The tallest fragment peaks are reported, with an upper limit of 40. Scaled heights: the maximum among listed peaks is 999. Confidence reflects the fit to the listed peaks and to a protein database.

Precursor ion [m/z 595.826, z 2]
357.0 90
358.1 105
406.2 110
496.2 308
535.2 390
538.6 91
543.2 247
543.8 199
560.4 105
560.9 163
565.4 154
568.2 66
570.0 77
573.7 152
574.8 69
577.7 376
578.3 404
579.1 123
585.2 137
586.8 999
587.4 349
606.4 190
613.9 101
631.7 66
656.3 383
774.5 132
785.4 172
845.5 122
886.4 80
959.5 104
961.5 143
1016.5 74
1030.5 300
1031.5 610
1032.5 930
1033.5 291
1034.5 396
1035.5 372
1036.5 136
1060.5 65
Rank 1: (+304.21)-TEAPAANGR
Conf.: very strong, 99%
Modifications: a TMTpro tag on the N-terminus
Chemical formula: C43[13C]7H84N14[15N]2O17
Theoretical neutral mass: 1189.6376 Da
Explained intensity: 35%
Bonds covered: 7 of 8
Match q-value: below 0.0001
Organism: Streptomyces formicae
Interpreted peaks: 585.2 -> y6+, 656.3 -> y7+ +A, 785.4 -> y8+ +E, 406.2 -> b1+ +(+304.21)-T, 535.2 -> b2+ +E, 606.4 -> b3+ +A, 774.5 -> b5+ +PA, 845.5 -> b6+ +A, 959.5 -> b7+ +N, 1016.5 -> b8+ +G, 568.2 -> y6-NH3+, 578.3 -> a3+, 586.8 -> precursor-H2O++

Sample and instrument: Source species: Streptomyces formicae. Conditions of this sample: material: whole-cell biomass; medium: SFM agar; time: 5 days growth. Digestion of the proteins employed trypsin. MS2 spectra: CID, acquired on Orbitrap Eclipse. The fragment scans are low resolution (about ±0.5 m/z).